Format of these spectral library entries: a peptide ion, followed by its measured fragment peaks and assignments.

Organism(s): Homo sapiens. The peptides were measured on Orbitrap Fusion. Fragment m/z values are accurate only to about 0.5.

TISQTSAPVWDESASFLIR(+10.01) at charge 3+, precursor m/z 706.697
```
159.0; 999 = immonium W
160.1; 98
169.1; 310
170.0; 122
183.1; 87
185.1; 497 = y(1)
187.1; 779 = a(2)
188.1; 108
197.1; 206 = b(2)-H2O
199.1; 152
201.1; 153
211.1; 96
214.2; 76
215.1; 266 = b(2)
216.1; 190
217.1; 152
229.1; 187
233.1; 128
245.1; 120
280.1; 140 = y(2)-H2O or y(4)++
282.1; 92
285.1; 294
286.1; 127
298.1; 261 = y(2)
299.1; 117
300.3; 103
302.1; 245 = b(3)
314.1; 87
317.1; 124
337.2; 78
342.2; 92
355.2; 91
365.2; 98
383.2; 113
384.2; 77
386.2; 82
393.4; 119
411.3; 263 = y(3)
412.3; 117
414.1; 93
430.3; 91 = b(4)
439.2; 93
456.2; 117
457.1; 155
458.2; 97
466.3; 90
475.1; 81
484.3; 84
498.2; 266
499.2; 105
513.4; 85
522.2; 79
531.3; 94 = b(5)
540.2; 106
558.3; 355 = y(4)
559.3; 114 = y(4) isotope
599.4; 97
600.3; 95
627.4; 150 = y(5)-H2O
644.4; 111
645.3; 731 = y(5)
646.3; 191 = y(5) isotope
653.3; 200
654.3; 159
656.3; 78
671.3; 314 = b(7)-H2O
672.3; 147
689.4; 110 = b(7)
698.3; 99
713.4; 157
715.4; 76 = y(12)++
716.4; 552 = y(6)
717.4; 228 = y(6) isotope
786.4; 81 = b(8)
797.4; 114
803.5; 956 = y(7)
804.4; 436 = y(7) isotope
805.4; 105
807.4; 95
867.4; 84 = b(9)-H2O
868.5; 78
885.4; 77 = b(9)
895.5; 120
914.5; 169 = y(8)-H2O
932.5; 573 = y(8)
933.5; 240 = y(8) isotope
934.4; 90
940.5; 137
1029.6; 155
1047.5; 742 = y(9)
1048.5; 369 = y(9) isotope
1049.5; 197
1071.5; 122 = b(10)
1215.6; 87
1233.5; 475 = y(10)
1234.6; 292 = y(10) isotope
1235.6; 127
1332.6; 80 = y(11)
1429.7; 216 = y(12)
1430.7; 115 = y(12) isotope
```
Certainty: 0.99